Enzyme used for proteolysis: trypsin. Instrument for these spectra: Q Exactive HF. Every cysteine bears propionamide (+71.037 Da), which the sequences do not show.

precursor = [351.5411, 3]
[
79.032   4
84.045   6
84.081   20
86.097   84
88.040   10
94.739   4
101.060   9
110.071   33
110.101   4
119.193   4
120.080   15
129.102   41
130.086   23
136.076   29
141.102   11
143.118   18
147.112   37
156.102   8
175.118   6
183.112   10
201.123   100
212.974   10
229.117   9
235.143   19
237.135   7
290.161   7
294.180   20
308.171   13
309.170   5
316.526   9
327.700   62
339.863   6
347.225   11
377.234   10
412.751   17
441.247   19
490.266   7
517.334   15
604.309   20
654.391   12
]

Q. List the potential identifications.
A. DLAVHGISIK (confident)

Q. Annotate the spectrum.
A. 84.081 [Imm-K-NH3], 86.097 [Imm-L/I], 88.040 [a1], 110.071 [Imm-H], 129.102 [y1-H2O], 130.086 [y1-NH3], 147.112 [y1], 201.123 [a2], 229.117 [b2], 237.135 [internal VH], 308.171 [internal AVH], 327.700 [y6++], 347.225 [y3], 377.234 [y7++], 412.751 [y8++], 517.334 [y5], 654.391 [y6]

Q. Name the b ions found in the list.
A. b2.

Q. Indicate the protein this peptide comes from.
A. Cysteine--tRNA ligase, mitochondrial (CARS2, Q2KIF8), residues 524 to 533.

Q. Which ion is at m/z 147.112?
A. Ion y1 is the peak at m/z 147.112: the last residue (K), charge 1+.

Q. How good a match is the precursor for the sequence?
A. The calculated value is m/z 351.5415, and the resulting error is -1.1 ppm.